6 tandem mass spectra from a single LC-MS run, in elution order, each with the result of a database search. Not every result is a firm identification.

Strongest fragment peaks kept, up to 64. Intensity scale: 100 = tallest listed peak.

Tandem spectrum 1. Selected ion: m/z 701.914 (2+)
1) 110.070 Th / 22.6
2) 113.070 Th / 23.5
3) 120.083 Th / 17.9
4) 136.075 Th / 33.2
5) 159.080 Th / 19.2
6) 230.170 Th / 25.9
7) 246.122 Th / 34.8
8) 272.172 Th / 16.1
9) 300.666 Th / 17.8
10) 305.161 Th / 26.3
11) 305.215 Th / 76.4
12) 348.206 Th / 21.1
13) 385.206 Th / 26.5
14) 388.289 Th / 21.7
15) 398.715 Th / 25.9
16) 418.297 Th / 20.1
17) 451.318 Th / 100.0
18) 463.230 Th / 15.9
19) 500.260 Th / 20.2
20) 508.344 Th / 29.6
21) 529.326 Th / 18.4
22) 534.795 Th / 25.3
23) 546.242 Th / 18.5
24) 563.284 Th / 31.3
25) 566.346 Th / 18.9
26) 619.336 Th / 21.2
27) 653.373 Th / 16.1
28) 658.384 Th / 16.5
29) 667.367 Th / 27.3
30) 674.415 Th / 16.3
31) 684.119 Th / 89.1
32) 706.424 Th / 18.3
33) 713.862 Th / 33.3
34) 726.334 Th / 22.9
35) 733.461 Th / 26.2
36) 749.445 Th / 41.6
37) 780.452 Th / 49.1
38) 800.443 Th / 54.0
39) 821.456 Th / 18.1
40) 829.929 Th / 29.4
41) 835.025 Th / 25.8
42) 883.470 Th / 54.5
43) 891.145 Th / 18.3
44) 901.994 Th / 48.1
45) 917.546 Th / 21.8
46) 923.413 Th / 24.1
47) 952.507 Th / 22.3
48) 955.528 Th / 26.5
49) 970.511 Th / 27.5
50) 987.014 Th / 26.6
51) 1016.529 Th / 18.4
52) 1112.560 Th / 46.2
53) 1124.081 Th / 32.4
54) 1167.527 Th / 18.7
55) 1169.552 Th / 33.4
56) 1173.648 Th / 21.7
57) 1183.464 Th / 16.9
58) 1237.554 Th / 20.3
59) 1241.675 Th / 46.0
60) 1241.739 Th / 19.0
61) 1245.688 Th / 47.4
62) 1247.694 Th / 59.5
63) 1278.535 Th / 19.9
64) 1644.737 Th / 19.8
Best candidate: (+304.21)-LGAGFSDK(+304.21)
Reliability: 0.75
Alternative assignments: none of these, probability 0.25
Measured neutral mass: 1401.813 Da
Fragment matches: y1 = 451.318; y2 = 566.346; y3 = 653.373; y4 = 800.443; b1 = 418.297; b7 = 952.507; imm F = 120.083; cleaved tag = 305.215

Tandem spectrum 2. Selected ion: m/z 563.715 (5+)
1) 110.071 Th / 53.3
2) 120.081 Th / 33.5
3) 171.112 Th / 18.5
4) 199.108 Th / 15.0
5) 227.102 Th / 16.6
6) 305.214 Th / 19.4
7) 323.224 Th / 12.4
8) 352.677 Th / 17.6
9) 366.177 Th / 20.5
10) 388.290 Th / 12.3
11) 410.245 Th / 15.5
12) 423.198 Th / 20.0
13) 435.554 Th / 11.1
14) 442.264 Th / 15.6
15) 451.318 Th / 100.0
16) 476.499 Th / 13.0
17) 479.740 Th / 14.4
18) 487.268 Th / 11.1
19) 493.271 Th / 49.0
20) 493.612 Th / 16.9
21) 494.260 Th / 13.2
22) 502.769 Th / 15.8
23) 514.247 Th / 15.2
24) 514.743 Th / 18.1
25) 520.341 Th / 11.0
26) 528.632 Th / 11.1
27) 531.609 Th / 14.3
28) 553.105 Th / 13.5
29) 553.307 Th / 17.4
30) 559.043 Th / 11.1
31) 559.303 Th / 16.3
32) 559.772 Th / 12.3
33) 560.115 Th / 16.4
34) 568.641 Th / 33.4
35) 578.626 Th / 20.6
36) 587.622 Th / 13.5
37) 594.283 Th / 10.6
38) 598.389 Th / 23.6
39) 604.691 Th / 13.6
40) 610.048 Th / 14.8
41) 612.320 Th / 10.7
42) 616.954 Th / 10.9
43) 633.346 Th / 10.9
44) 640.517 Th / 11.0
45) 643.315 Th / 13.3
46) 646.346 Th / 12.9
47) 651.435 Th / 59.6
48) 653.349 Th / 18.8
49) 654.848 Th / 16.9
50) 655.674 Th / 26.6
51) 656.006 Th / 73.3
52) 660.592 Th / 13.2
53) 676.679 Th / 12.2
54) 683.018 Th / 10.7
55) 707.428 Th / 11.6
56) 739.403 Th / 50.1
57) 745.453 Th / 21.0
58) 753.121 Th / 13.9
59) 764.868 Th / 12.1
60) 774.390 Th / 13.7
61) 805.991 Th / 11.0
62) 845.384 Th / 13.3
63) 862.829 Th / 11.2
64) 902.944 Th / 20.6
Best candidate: (+304.21)-C(+57.02)EHNLSK(+304.21)PEFNPTSIK(+304.21) picked at isotope +1
Reliability: 0.99
Modifications: a TMTpro tag on the N-terminus, carbamidomethylation on C1, a TMTpro tag on K7 and a TMTpro tag on K16
Calculated monoisotopic mass: 2812.5363 Da
Measured neutral mass: 2813.539 Da (M+1 peak)
Fragment matches: y1 = 451.318; y3 = 651.435; b2 = 594.283; b3++ = 366.177; b4 = 845.384; b4++ = 423.198; b5++ = 479.740; b7++ = 739.403; b7+++ = 493.271; b9+++ = 568.641; b11+++ = 655.674; b6-H2O++ = 514.247; b6-NH3++ = 514.743; precursor-NH3^5 = 560.115; internal-PT-CO = 171.112; internal-PT = 199.108; internal-PE = 227.102; internal-SK(+304.21) = 520.341; imm H = 110.071; imm F = 120.081; cleaved tag = 305.214; b11+++ M+1 = 656.006

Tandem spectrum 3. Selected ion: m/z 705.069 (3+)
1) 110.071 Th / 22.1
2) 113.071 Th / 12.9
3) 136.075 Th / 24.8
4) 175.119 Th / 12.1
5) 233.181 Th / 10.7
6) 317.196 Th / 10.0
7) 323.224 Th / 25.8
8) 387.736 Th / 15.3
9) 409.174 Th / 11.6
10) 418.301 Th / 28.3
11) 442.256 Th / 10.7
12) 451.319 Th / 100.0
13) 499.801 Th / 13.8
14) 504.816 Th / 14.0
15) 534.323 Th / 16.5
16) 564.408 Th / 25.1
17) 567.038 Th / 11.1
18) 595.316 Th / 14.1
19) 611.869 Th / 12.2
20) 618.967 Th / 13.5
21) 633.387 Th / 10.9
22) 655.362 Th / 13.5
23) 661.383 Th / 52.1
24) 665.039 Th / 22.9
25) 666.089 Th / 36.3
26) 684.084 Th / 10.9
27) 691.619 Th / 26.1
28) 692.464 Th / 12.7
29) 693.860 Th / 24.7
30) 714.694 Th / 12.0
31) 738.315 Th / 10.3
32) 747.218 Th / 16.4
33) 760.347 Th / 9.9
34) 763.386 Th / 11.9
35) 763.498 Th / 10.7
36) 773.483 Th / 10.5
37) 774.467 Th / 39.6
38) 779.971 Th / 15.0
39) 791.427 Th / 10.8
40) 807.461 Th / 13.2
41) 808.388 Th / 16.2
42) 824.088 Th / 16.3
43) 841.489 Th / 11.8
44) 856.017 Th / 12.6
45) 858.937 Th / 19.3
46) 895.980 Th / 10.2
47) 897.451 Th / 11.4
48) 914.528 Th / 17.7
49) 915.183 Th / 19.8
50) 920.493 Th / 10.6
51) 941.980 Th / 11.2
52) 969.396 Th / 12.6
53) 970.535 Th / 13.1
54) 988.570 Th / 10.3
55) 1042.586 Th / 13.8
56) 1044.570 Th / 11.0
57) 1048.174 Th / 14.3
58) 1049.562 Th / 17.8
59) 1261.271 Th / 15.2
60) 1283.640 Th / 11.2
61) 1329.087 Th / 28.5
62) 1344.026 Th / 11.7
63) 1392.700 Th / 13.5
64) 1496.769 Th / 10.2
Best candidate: (+304.21)-INEIRQ(+0.98)M(+15.99)SGAQIK(+304.21)
Reliability: 0.90
Modifications: a TMTpro tag on the N-terminus, deamidation on Q6, oxidation on M7 and a TMTpro tag on K13
Calculated monoisotopic mass: 2112.1858 Da
Measured neutral mass: 2112.185 Da
Fragment matches: y1 = 451.319; y2 = 564.408; y3 = 692.464; y4 = 763.498; y11++ = 791.427; b1 = 418.301; b3 = 661.383; b4 = 774.467; b6-NH3 = 1042.586; b7-NH3++ = 595.316; a3 = 633.387

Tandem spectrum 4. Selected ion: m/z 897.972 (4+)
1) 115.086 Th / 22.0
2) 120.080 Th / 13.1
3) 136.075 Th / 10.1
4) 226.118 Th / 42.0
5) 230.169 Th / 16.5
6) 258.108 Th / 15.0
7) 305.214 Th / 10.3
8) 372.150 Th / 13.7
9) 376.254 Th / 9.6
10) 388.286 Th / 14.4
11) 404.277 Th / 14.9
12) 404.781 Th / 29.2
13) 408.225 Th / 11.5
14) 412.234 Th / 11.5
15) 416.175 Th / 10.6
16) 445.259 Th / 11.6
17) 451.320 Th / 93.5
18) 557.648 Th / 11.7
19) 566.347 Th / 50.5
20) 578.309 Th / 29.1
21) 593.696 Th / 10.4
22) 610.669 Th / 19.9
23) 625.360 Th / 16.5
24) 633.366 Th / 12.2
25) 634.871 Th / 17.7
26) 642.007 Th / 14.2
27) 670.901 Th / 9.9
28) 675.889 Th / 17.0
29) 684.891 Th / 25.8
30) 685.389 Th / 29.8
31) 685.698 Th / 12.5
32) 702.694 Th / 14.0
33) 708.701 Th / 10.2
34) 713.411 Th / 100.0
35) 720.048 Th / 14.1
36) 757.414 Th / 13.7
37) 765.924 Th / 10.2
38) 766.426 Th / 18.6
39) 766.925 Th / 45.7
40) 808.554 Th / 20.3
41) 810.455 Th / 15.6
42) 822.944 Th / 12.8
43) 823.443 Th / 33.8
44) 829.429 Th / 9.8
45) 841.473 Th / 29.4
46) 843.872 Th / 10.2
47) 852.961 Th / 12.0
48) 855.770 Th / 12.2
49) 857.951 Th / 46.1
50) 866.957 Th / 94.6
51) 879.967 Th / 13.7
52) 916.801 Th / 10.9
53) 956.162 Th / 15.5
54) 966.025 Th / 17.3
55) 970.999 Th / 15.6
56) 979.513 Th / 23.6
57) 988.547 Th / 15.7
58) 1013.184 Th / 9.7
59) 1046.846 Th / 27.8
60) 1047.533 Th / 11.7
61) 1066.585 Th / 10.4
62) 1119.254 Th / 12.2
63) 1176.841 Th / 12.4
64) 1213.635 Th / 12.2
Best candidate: (+304.21)-AK(+304.21)PTC(+57.02)TTYNSPQLSAQENFQFDK(+304.21) picked at isotope +1
Reliability: 0.98
Modifications: a TMTpro tag on the N-terminus, a TMTpro tag on K2, carbamidomethylation on C5 and a TMTpro tag on K23
Calculated monoisotopic mass: 3586.8548 Da
Measured neutral mass: 3587.859 Da (M+1 peak)
Fragment matches: y1 = 451.320; y2 = 566.347; y3 = 713.411; y4 = 841.473; y5 = 988.547; y12++ = 879.967; b1 = 376.254; b2 = 808.554; b2++ = 404.781; b7++ = 684.891; b8++ = 766.426; b9++ = 823.443; b10++ = 866.957; b12++ = 979.513; y4-H2O++ = 412.234; y7-H2O = 1213.635; b6-H2O++ = 625.360; b7-H2O++ = 675.889; b8-H2O++ = 757.414; b10-H2O++ = 857.951; b12-NH3++ = 970.999; internal-PQ = 226.118; internal-QE = 258.108; internal-QEN = 372.150; internal-SAQE = 416.175; imm F = 120.080; imm Y = 136.075; cleaved tag = 305.214; b7++ M+1 = 685.389; b8++ M+1 = 766.925

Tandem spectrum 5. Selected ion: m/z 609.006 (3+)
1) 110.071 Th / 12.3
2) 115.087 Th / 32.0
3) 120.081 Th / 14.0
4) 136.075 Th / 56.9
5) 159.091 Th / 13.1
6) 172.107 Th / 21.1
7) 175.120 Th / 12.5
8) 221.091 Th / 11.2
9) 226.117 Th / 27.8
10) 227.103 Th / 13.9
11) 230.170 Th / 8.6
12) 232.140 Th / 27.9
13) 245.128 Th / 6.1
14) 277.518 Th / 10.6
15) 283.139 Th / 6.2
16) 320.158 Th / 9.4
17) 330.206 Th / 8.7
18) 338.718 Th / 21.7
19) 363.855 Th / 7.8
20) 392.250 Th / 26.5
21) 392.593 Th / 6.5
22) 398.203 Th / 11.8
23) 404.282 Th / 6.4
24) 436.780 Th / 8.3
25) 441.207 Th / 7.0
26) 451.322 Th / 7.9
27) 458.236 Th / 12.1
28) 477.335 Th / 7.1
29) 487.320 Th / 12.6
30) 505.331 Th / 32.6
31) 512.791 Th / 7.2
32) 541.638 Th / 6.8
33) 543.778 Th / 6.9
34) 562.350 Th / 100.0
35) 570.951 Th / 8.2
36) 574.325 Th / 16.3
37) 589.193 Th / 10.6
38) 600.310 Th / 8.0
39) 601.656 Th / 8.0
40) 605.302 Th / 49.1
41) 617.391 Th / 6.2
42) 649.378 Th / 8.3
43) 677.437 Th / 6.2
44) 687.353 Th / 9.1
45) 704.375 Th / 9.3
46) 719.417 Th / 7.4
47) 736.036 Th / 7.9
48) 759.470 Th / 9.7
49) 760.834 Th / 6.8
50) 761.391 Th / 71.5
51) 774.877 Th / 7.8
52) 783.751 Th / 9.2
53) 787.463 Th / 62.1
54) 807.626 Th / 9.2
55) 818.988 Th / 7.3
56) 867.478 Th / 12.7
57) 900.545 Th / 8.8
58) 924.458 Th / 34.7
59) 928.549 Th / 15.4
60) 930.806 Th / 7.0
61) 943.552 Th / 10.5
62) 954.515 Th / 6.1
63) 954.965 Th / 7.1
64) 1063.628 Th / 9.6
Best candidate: (+304.21)-SLGPQLYGVFPEGR picked at isotope +1
Reliability: 0.99
Modifications: a TMTpro tag on the N-terminus
Calculated monoisotopic mass: 1822.9902 Da
Measured neutral mass: 1823.996 Da (M+1 peak)
Fragment matches: y1 = 175.120; y2 = 232.140; y4 = 458.236; y5 = 605.302; y6 = 704.375; y7 = 761.391; y8 = 924.458; b1 = 392.250; b2 = 505.331; b3 = 562.350; b5 = 787.463; b6 = 900.545; b7 = 1063.628; y4-NH3 = 441.207; y6-NH3 = 687.353; b2-H2O = 487.320; a2 = 477.335; a5 = 759.470; internal-YG = 221.091; internal-PQ = 226.117; internal-PE = 227.103; internal-FP = 245.128; internal-GPQ = 283.139; internal-YGV = 320.158; imm F = 120.081; imm Y = 136.075

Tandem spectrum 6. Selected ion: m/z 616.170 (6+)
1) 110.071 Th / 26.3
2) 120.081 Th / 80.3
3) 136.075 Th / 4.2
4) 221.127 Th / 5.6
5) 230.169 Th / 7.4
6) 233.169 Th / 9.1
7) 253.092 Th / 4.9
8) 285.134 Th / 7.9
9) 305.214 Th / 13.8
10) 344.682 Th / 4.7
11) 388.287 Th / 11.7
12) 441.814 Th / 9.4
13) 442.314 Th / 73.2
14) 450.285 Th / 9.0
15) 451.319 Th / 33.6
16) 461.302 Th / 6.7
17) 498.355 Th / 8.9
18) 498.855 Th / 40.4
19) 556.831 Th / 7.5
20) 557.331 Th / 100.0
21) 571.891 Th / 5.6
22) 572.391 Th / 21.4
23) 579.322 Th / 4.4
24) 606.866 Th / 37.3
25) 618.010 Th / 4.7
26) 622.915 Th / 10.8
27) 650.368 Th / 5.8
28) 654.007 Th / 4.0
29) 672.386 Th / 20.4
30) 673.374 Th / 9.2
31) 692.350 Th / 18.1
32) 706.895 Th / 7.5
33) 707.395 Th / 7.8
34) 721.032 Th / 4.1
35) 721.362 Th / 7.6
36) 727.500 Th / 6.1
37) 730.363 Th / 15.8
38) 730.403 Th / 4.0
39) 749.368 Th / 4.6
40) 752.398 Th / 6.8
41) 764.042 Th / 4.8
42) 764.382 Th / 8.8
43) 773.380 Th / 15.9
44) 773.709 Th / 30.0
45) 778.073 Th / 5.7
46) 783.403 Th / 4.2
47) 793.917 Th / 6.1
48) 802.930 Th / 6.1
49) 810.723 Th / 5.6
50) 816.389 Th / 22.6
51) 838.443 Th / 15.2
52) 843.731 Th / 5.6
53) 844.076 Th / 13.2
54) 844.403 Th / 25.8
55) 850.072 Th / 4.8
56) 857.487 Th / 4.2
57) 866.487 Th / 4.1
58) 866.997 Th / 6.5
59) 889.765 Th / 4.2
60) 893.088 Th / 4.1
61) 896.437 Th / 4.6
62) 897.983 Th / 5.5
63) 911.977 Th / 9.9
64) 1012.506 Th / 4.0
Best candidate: (+304.21)-LVRPEVDVMC(+57.02)TAFHDNEETFLK(+304.21)K(+304.21) picked at isotope +1
Reliability: 0.98
Modifications: a TMTpro tag on the N-terminus, carbamidomethylation on C10, a TMTpro tag on K22 and a TMTpro tag on K23
Calculated monoisotopic mass: 3689.9731 Da
Measured neutral mass: 3690.976 Da (M+1 peak)
Fragment matches: y1 = 451.319; y2++ = 442.314; y3++ = 498.855; y4++ = 572.391; y5++ = 622.915; y9++ = 866.487; y14+++ = 783.403; b5++ = 450.285; b7++ = 557.331; b8++ = 606.866; b9++ = 672.386; b10++ = 752.398; b11++ = 802.930; b12++ = 838.443; b13++ = 911.977; b14+++ = 654.007; b15+++ = 692.350; b16+++ = 730.363; b17+++ = 773.380; b18+++ = 816.389; b19+++ = 850.072; y9-H2O++ = 857.487; b11-H2O++ = 793.917; internal-HD = 253.092; internal-FH = 285.134; imm H = 110.071; imm F = 120.081; cleaved tag = 305.214; b17+++ M+1 = 773.709

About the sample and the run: Source species: Homo sapiens. The sample: run type: fraction series; material: spinal cord tissue; extract: high-pH reversed-phase peptide fraction; fraction: 05. The digesting enzyme was trypsin. Instrument: Orbitrap Astral, HCD.